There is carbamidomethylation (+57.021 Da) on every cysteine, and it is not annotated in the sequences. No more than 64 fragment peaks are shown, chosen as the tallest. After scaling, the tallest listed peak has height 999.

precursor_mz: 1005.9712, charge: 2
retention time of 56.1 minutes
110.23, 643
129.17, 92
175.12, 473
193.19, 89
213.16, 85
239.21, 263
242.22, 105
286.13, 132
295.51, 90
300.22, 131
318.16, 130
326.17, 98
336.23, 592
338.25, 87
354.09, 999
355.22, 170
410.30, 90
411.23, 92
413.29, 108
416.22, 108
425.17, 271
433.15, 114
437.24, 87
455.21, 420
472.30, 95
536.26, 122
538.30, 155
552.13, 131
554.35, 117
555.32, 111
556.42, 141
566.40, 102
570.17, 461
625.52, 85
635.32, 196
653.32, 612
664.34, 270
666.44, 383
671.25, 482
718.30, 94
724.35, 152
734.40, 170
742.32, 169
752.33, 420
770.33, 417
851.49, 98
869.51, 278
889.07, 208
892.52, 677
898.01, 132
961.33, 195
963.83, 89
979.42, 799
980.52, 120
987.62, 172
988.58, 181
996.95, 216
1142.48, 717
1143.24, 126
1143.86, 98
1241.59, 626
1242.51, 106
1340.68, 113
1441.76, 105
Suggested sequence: SEHTDTVVYSPEGALSYR
Confidence in the match: high, 99%
Molecular formula: C87H131N23O32
Error: -2.6 ppm
Matched intensity: 69%
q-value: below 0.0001
Order taken from the database: S1-E2, P11-E12, G13-A14
Fragment matches: H immonium = 110.23 | y1 = 175.12 | a3 = 326.17 | y2 = 338.25 | b3 = 354.09 | b3 isotope = 355.22 | y3 = 425.17 | b4-H2O = 437.24 | b4 = 455.21 | y4 = 538.30 | b5-H2O = 552.13 | b5 = 570.17 | b6-H2O = 653.32 | y6 = 666.44 | b6 = 671.25 | a7 = 742.32 | b7-H2O = 752.33 | b7 = 770.33 | b8-H2O = 851.49 | b8 = 869.51 | y16-H2O 2+ = 889.07 | y8 = 892.52 | y16 2+ = 898.01 | y9 = 979.42 | y9 isotope = 980.52 | parent-H2O 2+ = 996.95 | y10 = 1142.48 | y11 = 1241.59 | y11 isotope = 1242.51 | y12 = 1340.68 | y13 = 1441.76

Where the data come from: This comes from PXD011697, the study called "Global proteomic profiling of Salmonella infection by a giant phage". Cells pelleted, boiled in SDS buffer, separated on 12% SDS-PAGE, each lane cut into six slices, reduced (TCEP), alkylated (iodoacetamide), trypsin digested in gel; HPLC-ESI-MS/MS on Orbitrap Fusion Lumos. Sample details: organism: Salmonella enterica serovar Typhimurium; material: cells; medium: M9CA medium with glucose. The peptides come from proteins digested with trypsin. The mass spectrometer used for acquisition was Orbitrap Fusion Lumos. Fragment m/z values are accurate only to about 0.5.